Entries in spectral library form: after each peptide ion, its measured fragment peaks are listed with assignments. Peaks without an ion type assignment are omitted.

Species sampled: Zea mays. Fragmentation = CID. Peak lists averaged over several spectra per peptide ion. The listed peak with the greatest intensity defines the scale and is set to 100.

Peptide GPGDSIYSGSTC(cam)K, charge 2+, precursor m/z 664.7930
327.128 18 b4
414.158 26 b5
527.236 11 b6
552.236 28 y5
627.263 14 y12-H2O 2+
639.265 33 y6
656.276 12 precursor-NH3 2+
690.304 5 b7
777.320 10 b8
802.326 100 y7
915.411 24 y8
1002.449 36 y9
1004.443 8 b11-H2O
1174.484 22 y11
Conf.: near certain

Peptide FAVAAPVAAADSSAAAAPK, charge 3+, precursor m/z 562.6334
219.109 18 b2
244.160 33 y2
315.196 20 y3
318.176 16 b3
361.215 15 a4
386.234 21 y4
389.213 30 b4
432.253 25 a5
457.270 27 y5
460.246 73 b5
525.258 13 PVAAAD internal
528.306 40 y6
557.300 63 b6
613.811 19 y14 2+
615.336 65 y7
628.371 13 a7
656.368 74 b7
699.402 27 a8
702.368 84 y8
727.402 51 b8
799.384 13 y9-H2O
817.394 100 y9
888.430 80 y10
959.469 38 y11
1030.500 34 y12
Conf.: near certain